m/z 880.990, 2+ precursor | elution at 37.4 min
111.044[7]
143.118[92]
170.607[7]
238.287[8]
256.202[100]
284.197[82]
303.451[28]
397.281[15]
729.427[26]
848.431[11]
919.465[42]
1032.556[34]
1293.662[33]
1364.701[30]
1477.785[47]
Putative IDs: {"[Carbamidomethyl]-ILLANFLAQTEALMR": "very weak, 35%"}
Neutral mass: 1759.965 Da
Peak identities: a1 143.118, a2 256.202, b2 284.197, b3 397.281, b6 729.427, y7 848.431, y8 919.465, y9 1032.556, y11 1293.662, y12 1364.701, y13 1477.785

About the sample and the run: The specimen is from Homo sapiens. Sample conditions: material: sputum. Protease for the digest: trypsin. Note that the instrument was Q Exactive HF.